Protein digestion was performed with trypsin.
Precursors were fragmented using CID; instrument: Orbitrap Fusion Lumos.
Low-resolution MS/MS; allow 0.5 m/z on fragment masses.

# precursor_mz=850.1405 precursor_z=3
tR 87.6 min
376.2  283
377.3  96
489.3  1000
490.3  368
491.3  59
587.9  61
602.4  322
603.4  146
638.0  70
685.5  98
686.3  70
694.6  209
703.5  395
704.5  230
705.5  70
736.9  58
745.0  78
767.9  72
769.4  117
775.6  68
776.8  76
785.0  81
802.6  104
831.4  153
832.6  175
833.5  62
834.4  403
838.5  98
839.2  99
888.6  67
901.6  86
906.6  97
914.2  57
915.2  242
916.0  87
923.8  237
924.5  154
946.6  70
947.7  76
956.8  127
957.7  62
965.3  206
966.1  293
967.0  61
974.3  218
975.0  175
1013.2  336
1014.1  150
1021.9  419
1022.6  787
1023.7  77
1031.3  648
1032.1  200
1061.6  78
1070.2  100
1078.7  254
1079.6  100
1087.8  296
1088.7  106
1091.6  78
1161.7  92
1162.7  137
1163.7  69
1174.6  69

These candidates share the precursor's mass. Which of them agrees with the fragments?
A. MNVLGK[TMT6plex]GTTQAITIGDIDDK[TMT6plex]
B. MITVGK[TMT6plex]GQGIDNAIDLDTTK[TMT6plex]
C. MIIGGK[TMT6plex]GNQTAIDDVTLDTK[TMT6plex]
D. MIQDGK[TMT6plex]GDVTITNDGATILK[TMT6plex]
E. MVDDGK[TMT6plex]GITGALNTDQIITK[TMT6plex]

Candidate D, MIQDGK[TMT6plex]GDVTITNDGATILK[TMT6plex]. Count the b and y ions that match: 5 for A, 2 for B, 2 for C, 14 for D and 9 for E.

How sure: secure
Assigned peaks: y1 376.2 | y1 M+1 377.3 | y2 489.3 | y2 M+1 490.3 | y3 602.4 | y3 M+1 603.4 | y4-H2O or b11-H2O++ 685.5 | b11++ 694.6 | y4 703.5 | y4 M+1 704.5 | b12++ 745.0 | y6 831.4 | b16++ 923.8 | y7 946.6 | b17++ 974.3 | y16++ 1031.3 | y9 1161.7